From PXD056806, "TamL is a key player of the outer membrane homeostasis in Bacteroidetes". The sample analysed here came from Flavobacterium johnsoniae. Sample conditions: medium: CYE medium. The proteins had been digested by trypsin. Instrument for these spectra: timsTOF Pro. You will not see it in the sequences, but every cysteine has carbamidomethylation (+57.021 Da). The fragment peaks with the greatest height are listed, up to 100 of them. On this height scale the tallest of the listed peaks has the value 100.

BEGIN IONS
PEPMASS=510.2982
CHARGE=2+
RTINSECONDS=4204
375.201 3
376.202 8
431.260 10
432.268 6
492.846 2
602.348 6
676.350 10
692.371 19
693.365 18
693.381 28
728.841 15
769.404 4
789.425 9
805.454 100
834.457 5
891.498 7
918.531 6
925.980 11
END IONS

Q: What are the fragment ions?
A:
- y4, 431.260
- y6, 692.371
- y7, 805.454
- y8, 918.531
- int. LNF, 375.201

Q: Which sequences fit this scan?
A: TILNFLNGK
Match probability: 0.99
Other candidates: none found

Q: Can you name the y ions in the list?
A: y4, y6, y7 and y8.

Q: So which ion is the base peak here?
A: m/z 805.454 is assigned as y7, that is, the last 7 residues (LNFLNGK), charge 1+.